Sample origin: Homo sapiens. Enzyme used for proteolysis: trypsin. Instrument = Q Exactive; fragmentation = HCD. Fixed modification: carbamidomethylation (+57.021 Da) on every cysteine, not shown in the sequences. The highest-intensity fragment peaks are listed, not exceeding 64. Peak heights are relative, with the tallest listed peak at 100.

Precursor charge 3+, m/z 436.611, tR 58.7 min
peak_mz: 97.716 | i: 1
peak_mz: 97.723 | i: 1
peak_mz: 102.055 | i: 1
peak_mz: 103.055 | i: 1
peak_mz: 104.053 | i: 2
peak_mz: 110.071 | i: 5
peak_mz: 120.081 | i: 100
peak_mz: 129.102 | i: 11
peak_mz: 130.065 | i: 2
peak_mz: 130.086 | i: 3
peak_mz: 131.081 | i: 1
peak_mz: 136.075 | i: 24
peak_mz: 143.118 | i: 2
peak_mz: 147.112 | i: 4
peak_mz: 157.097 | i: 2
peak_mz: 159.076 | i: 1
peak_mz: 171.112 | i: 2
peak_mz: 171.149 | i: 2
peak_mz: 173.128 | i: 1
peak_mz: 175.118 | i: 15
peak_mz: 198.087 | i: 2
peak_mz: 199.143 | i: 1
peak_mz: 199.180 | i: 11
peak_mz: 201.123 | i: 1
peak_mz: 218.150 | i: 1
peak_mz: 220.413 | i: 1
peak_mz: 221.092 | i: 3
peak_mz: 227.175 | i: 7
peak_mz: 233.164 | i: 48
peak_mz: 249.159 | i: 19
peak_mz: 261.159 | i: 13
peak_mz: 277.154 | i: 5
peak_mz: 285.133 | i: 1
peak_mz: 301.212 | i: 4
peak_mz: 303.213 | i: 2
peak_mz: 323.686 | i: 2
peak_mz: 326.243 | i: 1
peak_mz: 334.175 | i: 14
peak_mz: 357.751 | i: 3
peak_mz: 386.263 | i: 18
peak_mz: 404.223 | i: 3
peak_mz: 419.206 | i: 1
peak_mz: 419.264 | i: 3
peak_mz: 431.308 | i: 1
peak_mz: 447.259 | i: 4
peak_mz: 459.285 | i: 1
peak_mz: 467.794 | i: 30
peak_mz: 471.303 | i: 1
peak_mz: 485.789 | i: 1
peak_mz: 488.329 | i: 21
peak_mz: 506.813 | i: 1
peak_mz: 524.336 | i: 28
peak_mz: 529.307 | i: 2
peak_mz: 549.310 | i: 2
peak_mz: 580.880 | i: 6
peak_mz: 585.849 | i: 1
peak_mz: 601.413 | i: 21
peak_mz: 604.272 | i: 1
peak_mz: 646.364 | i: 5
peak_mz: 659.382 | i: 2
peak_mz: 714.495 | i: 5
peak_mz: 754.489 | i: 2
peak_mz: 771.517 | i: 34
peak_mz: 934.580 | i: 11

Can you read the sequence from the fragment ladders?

Taking the precursor at m/z 436.611 with its charge of 3+, we get a neutral mass of 1306.811 Da.

The y series is read from the C-terminus and starts from water plus a proton (19.018):
y1 175.118: +156.100 = R
y2 303.213: +128.095 = K
y3 431.308: +128.095 = K
y4 488.329: +57.021 = G
y5 601.413: +113.084 = L/I
y6 714.495: +113.082 = L/I
y7 771.517: +57.022 = G
y8 934.580: +163.063 = Y
Remainder from the last y ion to MH+: 373.24 = an unresolved gap

These singly charged ions give only part of the sequence: [373.24]YGLLGKKR. I and L are not distinguished.

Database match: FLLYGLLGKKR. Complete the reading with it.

The gap of 373.24 is FLL, calculated 373.237.
The peptide's calculated mass is 1306.813 Da.

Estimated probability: 99%
Explained peaks: immonium F (120.081), immonium Y (136.075), internal GL-CO (143.118), internal GL (171.112), y1 (175.118), internal LL-CO (199.180), internal YG (221.092), internal LL (227.175), a2 (233.164), internal LY-CO (249.159), b2 (261.159), internal LY (277.154), y5 2+ (301.212), y2 (303.213), internal LYG (334.175), y6 2+ (357.751), y7 2+ (386.263), y3 (431.308), internal LLYG (447.259), y8-NH3 2+ (459.285), y8 2+ (467.794), y4-NH3 (471.303), y4 (488.329), y9 2+ (524.336), y10 2+ (580.880), y5 (601.413), y6 (714.495), y7-NH3 (754.489), y7 (771.517), y8 (934.580)